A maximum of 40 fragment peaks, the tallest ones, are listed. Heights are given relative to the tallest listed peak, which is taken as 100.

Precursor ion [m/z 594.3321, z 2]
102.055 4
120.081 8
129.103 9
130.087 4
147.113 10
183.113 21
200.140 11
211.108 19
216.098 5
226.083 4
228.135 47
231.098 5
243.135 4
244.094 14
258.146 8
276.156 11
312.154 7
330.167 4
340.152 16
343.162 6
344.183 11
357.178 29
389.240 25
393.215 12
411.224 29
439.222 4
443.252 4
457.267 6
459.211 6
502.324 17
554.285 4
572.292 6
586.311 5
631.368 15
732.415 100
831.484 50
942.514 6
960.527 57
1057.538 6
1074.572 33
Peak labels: {"y1 +K": 147.113, "y2 +E": 276.156, "y3 +L": 389.240, "y4 +I": 502.324, "y5 +E": 631.368, "y6 +T": 732.415, "y7 +V": 831.484, "y8 +E": 960.527, "y9 +N": 1074.572, "b2 +LN": 228.135, "b3 +E": 357.178, "y1-H2O": 129.103, "y1-NH3": 130.087, "y2-H2O": 258.146, "y8-H2O": 942.514, "y9-NH3": 1057.538, "b2-NH3": 211.108, "b3-NH3": 340.152, "b4-NH3": 439.222, "a2": 200.140, "int. NE-CO": 216.098, "int. NE-H2O": 226.083, "int. TE": 231.098, "int. EI": 243.135, "int. NE": 244.094, "int. EVT-H2O": 312.154, "int. EVT": 330.167, "int. NEV": 343.162, "int. TEI": 344.183, "int. VTEI": 443.252, "int. TEIL": 457.267, "int. EVTE": 459.211, "imm E": 102.055}
Proposed sequence: LNEVTEILEK (99%)
Error: +4.3 ppm
Explained intensity: 87%
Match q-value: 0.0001
Protein match: Acetohydroxyacid synthase small subunit Related (MMP0716, Q6LZB3)
Location: 17-26
Protein's organism: Methanococcus maripaludis
Measured neutral mass: 1186.650 Da
Order taken from the database: none

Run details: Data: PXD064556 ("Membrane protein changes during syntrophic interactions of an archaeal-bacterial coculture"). Organisms in this study: Nitratidesulfovibrio vulgaris str. Hildenborough and Methanococcus maripaludis S2. Conditions of this sample: treatment: monoculture; material: whole cells; medium: CCMA medium, anaerobic, 37 °C; time: stationary phase. Cleaved with trypsin. Mass spectrometer: Orbitrap Exploris 480. Fragmentation method: HCD.